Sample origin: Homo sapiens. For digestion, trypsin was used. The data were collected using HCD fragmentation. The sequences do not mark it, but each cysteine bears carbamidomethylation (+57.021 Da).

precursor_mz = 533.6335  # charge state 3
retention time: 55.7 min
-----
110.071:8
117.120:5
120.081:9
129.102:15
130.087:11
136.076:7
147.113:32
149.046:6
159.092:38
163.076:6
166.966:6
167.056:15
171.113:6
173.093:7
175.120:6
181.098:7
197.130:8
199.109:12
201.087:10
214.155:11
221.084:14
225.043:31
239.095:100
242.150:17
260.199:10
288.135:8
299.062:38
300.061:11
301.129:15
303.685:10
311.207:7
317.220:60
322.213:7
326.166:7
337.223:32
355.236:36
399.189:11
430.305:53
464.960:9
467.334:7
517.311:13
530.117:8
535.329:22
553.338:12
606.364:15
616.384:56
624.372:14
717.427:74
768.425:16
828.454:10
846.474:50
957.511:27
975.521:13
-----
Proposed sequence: QILPTAEETWLGLK
Reliability: leaning
Also possible: QIIPTAEETWLGLK (doubtful)
The I/L forms fit the peaks equally well.
Observed mass: 1597.879 Da
Fragment ions, assuming the first: 129.102 = y1-H2O | 130.087 = y1-NH3 | 147.113 = y1 | 159.092 = W immonium | 171.113 = int(LG) | 173.093 = int(TA) | 181.098 = int(PT-H2O) | 199.109 = int(PT) | 201.087 = int(AE) | 214.155 = a2 | 242.150 = b2 | 260.199 = y2 | 288.135 = int(TW) | 317.220 = y3 | 337.223 = b3-H2O | 355.236 = b3 | 399.189 = int(PTAE) | 430.305 = y4 | 535.329 = b5-H2O | 553.338 = b5 | 606.364 = b6-H2O | 616.384 = y5 | 624.372 = b6 | 717.427 = y6 | 828.454 = y7-H2O | 846.474 = y7 | 957.511 = y8-H2O | 975.521 = y8